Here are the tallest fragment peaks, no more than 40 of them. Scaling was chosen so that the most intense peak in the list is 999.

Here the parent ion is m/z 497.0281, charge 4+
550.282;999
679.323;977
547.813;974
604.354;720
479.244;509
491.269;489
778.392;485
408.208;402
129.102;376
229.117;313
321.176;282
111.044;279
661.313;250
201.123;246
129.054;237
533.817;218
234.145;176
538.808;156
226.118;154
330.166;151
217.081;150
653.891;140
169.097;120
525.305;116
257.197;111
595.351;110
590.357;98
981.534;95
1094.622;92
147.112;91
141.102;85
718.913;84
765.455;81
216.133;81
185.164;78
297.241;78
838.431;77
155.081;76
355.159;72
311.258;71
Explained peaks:
ion	m/z
y6	550.282
y7	679.323
b11²⁺	547.813
b12²⁺	604.354
y5	479.244
b10²⁺	491.269
y8	778.392
y4	408.208
b2²⁺	129.102
internal-VQ[+0.9840]	229.117
y3	321.176
y7-H2O	661.313
internal-VQ[+0.9840]-CO	201.123
y2	234.145
b11-H2O²⁺	538.808
internal-PAG	226.118
internal-SEL	330.166
internal-SE	217.081
b13²⁺	653.891
internal-PA	169.097
b2	257.197
b12-H2O²⁺	595.351
b10	981.534
b11	1094.622
y1	147.112
internal-PA-CO	141.102
b8	765.455
y2-H2O	216.133
internal-GP	155.081
Candidates, best first:
1. KKPAGPSVSELIVQ[+0.9840]AASSSK: 99%
Modified residues: deamidation on Q14; Theoretical neutral mass: 1984.0841 Da; Bond coverage: 12 of 19; Organism: Homo sapiens; Measured neutral mass: 1984.083 Da

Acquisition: organism=Homo sapiens. Digestion of the proteins employed trypsin. Peptides were fragmented with HCD.